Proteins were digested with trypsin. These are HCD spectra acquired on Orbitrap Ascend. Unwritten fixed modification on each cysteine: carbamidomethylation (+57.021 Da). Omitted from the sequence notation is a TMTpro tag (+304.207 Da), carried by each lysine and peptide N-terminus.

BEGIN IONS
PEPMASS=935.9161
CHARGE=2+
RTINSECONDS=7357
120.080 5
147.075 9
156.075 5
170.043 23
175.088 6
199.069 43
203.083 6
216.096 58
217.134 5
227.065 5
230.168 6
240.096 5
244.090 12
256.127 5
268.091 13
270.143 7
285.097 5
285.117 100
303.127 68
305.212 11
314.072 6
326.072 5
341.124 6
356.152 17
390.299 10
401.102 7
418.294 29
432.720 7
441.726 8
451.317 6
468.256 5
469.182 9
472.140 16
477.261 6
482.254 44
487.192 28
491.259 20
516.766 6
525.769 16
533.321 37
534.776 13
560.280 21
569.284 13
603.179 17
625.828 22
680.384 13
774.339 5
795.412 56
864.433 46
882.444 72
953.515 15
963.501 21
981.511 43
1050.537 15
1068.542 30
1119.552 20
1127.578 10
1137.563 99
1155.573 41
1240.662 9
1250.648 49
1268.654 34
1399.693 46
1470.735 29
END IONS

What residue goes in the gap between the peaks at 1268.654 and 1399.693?
The match is methionine (M): gap 131.039, residue mass 131.040.

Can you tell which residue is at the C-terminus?
Q = glutamine.

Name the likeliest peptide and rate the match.
IDFDSVSSIMASS[Phospho]Q (confidence 99%)

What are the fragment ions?
120.080 -> Imm-F, 147.075 -> y1, 175.088 -> MA-CO internal, 203.083 -> MA internal, 216.096 -> y2-H3PO4, 303.127 -> y3-H3PO4, 305.212 -> tag ion, 314.072 -> y2, 326.072 -> ASS[Phospho] internal, 390.299 -> a1, 401.102 -> y3, 418.294 -> b1, 472.140 -> y4, 533.321 -> b2, 603.179 -> y5, 680.384 -> b3, 795.412 -> b4, 864.433 -> b5-H2O, 882.444 -> b5, 953.515 -> a6, 963.501 -> b6-H2O, 981.511 -> b6, 1050.537 -> b7-H2O, 1068.542 -> b7, 1127.578 -> a8, 1137.563 -> b8-H2O, 1155.573 -> b8, 1240.662 -> a9, 1250.648 -> b9-H2O, 1268.654 -> b9, 1399.693 -> b10, 1470.735 -> b11

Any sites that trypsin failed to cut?
Zero.

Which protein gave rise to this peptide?
Eukaryotic translation initiation factor 3 subunit K (EIF3K, Q9UBQ5, Homo sapiens), residues 205 to 218; number of other genes with the same peptide: 1.

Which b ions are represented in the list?
b1, b2, b3, b4, b5, b6, b7, b8, b9, b10 and b11.

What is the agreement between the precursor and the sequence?
The calculated m/z is 935.9269, so the error is -11.5 ppm.